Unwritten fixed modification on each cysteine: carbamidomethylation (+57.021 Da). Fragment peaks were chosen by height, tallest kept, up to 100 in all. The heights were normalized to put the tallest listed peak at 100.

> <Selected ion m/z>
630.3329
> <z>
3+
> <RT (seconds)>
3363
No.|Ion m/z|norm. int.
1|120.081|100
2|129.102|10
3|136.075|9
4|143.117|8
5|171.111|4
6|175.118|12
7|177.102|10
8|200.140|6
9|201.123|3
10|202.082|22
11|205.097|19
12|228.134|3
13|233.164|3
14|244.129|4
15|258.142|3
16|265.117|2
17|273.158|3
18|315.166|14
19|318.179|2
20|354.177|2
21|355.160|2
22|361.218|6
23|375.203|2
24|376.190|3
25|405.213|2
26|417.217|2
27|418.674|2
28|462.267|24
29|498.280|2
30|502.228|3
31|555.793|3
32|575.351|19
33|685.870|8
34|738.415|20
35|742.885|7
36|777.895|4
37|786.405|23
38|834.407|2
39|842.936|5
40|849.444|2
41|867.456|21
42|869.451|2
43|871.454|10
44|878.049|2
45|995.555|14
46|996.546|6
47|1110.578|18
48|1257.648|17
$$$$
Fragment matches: y1+ +R 175.118, y3+ +SV 361.218, y4+ +T 462.267, y5+ +L 575.351, y6+ +Y 738.415, y7+ +E 867.456, y8+ +K 995.555, y8++ 498.280, y9+ +D 1110.578, y9++ 555.793, y10+ +F 1257.648, y11++ +L 685.870, y12++ +N 742.885, y13++ +S 786.405, y15++ +GI 871.454, b2+ +FG 205.097, b3+ +I 318.179, b4+ +S 405.213, y7-H2O+ 849.444, y13-NH3++ 777.895, b5-NH3+ 502.228, a2+ 177.102, int. GI-CO 143.117, int. GI 171.111, int. NL-CO 200.140, int. IS 201.123, int. SN 202.082, int. NL 228.134, int. DK 244.129, int. KE 258.142, int. ISN 315.166, int. NLF 375.203, immonium F 120.081, immonium Y 136.075
Match: FGISNLFDKEYLTSVR
Confidence in the match: high, 99%
Next best: none
Theoretical neutral mass: 1887.9731 Da
Precursor mass error: +2.0 ppm
Explained intensity: 90%
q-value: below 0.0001

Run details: Digested with trypsin. Instrument used: Q Exactive. Fragmentation used: HCD.